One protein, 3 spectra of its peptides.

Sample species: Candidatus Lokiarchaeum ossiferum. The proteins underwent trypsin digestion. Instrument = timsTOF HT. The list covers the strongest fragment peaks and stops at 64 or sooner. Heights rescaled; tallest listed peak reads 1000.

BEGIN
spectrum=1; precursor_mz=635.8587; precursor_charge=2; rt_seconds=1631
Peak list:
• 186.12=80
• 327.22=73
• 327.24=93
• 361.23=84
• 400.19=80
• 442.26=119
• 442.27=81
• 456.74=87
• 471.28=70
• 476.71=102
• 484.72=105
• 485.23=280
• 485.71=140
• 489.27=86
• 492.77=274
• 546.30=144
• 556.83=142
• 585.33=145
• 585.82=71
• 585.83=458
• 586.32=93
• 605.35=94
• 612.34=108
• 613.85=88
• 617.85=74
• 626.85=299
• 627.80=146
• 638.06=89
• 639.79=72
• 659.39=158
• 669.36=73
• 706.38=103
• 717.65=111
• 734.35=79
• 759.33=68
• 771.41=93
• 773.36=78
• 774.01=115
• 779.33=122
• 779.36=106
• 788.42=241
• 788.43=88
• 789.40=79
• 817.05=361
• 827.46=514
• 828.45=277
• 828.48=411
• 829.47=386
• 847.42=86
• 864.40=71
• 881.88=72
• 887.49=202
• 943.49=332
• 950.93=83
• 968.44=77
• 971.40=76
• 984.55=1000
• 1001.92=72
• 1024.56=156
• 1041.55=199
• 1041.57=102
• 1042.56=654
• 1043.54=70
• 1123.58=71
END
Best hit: TGKPVEIGGSLGR
Match confidence: 0.99
Ions assigned:
- y(5), 489.27
- y(10)++, 492.77
- y(6), 546.30
- y(11)++, 556.83
- y(12)++, 585.33
- b(6), 612.34
- prec-H2O++, 626.85
- y(7), 659.39
- y(8)-NH3, 771.41
- y(8), 788.43
- y(9), 887.49
- y(10), 984.55

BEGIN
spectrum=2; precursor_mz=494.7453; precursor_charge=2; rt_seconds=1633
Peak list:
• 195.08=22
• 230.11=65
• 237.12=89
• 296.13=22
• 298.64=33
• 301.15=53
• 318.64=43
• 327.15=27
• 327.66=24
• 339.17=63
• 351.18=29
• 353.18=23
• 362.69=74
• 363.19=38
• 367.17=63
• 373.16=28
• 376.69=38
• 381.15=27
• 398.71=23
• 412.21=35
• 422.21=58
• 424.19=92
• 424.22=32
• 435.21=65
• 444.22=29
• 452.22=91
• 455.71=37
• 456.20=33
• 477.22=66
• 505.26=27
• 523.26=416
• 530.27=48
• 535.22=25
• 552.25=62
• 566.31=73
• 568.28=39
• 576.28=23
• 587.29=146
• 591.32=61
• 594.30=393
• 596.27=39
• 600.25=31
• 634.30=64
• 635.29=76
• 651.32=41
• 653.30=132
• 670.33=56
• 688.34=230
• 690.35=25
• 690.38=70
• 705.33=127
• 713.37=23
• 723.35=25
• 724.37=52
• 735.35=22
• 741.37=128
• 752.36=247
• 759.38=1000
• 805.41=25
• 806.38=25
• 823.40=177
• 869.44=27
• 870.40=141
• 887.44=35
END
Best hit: TQATGHGVAF
Match confidence: 0.99
Ions assigned:
- b(2), 230.11
- y(2), 237.12
- int TGH, 296.13
- b(6)++, 298.64
- b(3), 301.15
- b(7)-NH3++, 318.64
- b(7)++, 327.15
- int GHGV, 351.18
- b(8)++, 376.69
- b(9)++, 412.21
- y(9)-H2O++, 435.21
- y(9)++, 444.22
- y(5), 530.27
- a(6), 568.28
- y(6), 587.29
- b(6), 596.27
- b(7)-H2O, 635.29
- b(7), 653.30
- y(7)-H2O, 670.33
- y(7), 688.34
- a(8), 724.37
- y(8)-H2O, 741.37
- b(8), 752.36
- y(8), 759.38
- b(9)-H2O, 805.41
- b(9)-NH3, 806.38
- b(9), 823.40
- y(9)-H2O, 869.44
- y(9)-NH3, 870.40
- y(9), 887.44

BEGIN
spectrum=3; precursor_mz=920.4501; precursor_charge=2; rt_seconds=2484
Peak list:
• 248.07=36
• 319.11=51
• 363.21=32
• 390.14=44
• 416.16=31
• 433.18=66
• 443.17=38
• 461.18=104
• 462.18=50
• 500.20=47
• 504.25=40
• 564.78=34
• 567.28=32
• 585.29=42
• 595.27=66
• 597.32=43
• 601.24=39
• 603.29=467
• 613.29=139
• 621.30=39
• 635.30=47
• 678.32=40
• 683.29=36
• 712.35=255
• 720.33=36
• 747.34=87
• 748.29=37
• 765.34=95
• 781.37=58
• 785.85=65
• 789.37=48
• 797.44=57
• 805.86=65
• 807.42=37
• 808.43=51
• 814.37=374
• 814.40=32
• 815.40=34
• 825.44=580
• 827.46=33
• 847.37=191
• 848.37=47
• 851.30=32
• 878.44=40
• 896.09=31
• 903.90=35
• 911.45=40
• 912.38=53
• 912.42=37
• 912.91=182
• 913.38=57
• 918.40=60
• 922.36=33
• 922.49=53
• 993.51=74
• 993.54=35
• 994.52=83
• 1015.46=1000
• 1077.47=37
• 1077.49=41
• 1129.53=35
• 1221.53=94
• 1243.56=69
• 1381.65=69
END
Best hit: VIGPETDIPAPDMNTGGR
Match confidence: 0.99
Ions assigned:
- y(5), 504.25
- y(11)++, 564.78
- b(6), 597.32
- y(12)-H2O++, 613.29
- y(6), 635.30
- b(7), 712.35
- y(15)++, 785.85
- a(8), 797.44
- y(16)-NH3++, 805.86
- b(8)-H2O, 807.42
- y(16)++, 814.37
- b(8), 825.44
- y(8), 847.37
- prec-H2O++, 911.45
- y(9), 918.40
- b(9), 922.49
- b(10), 993.51
- y(10), 1015.46
- y(12), 1243.56

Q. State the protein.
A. Glutamate dehydrogenase (NEF87_004432, A0ABY6HZ48).

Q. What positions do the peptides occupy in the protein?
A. VIGPETDIPAPDMNTGGR (135-152), TGKPVEIGGSLGR (174-186), TQATGHGVAF (187-196).

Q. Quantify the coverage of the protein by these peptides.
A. A total of 41 of 418 residues (10%).